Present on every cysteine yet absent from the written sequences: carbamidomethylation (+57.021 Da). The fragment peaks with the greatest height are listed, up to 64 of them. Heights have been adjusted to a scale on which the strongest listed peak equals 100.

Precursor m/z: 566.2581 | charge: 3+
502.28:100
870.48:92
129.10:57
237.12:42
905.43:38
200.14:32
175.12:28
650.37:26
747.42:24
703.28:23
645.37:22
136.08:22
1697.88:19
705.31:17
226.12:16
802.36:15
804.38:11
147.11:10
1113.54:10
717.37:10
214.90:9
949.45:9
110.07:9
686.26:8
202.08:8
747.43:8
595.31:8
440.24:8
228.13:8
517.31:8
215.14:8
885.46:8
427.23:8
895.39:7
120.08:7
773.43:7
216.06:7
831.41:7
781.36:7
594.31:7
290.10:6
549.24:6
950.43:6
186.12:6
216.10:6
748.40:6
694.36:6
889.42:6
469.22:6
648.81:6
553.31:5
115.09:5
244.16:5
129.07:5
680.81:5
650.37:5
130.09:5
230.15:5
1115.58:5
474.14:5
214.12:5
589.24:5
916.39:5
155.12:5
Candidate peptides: {"TKDDENVNSQPFM(ox)R": 0.90}
Molecular formula: C69H109N21O27S
Error: +0.1 ppm
Share of listed intensity explained: 14%
Cleavages seen: 7 of 13
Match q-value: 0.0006
Observed mass: 1695.752 Da
Order not fixed by the main ion series: T1-K2, D3-E5, S9-P11, F12-M13
Ion assignments:
175.12: y(1)
469.22: y(3)
781.36: y(6)
895.39: y(7)
230.15: b(2)
589.24: b(5)
703.28: b(6)
802.36: b(7)
916.39: b(8)
549.24: y(4)-NH3
831.41: y(7)-CH4SO
686.26: b(6)-NH3
120.08: F immonium

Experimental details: Organism(s): Brachypodium distachyon. Recorded for this sample: material: leaf; health: healthy; extract: co-immunoprecipitation eluate, in-gel trypsin digest. Protein cleavage by trypsin. The spectra were recorded on Q Exactive HF. Fragment m/z values are singly charged equivalents where a charge could be assigned, and as recorded otherwise.